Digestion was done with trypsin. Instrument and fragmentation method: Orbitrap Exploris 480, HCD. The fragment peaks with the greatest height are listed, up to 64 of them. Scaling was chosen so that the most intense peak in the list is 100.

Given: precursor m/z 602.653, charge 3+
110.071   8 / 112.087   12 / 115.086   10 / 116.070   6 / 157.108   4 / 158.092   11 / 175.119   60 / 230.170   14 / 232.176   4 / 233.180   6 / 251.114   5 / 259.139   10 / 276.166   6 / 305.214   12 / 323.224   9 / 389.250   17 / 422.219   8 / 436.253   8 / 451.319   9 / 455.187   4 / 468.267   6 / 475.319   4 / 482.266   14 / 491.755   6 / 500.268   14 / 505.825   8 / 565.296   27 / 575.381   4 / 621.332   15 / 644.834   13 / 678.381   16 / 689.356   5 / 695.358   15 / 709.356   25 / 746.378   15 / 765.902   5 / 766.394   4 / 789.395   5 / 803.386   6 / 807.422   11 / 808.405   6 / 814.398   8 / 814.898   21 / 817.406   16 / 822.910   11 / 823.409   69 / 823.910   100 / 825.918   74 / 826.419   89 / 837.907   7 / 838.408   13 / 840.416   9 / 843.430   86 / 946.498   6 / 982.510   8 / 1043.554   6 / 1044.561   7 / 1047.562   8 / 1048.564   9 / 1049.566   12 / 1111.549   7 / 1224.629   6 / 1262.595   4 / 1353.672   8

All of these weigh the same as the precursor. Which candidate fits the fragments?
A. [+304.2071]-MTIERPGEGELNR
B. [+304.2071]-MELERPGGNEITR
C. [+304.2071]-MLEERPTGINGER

Chosen: B ([+304.2071]-MELERPGGNEITR).

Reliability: secure
Annotation: 112.087 imm R-NH3, 157.108 y1-H2O+, 158.092 y1-NH3+, 175.119 y1+, 259.139 y2-NH3+, 276.166 y2+, 305.214 tag ion, 389.250 y3+, 422.219 y8++, 436.253 b1+, 455.187 PGGNE internal, 482.266 b5++, 491.755 y9-NH3++, 500.268 y9++, 565.296 b2+, 621.332 y11++, 644.834 b9++, 678.381 b3+, 689.356 y6+, 709.356 b10++, 746.378 y7+, 765.902 b11++, 807.422 b4+, 843.430 y8+, 946.498 b5-NH3+, 982.510 y9-NH3+, 1043.554 b6-NH3+, 1044.561 b6-NH3+ iso1, 1111.549 y10-NH3+, 1224.629 y11-NH3+, 1353.672 y12-NH3+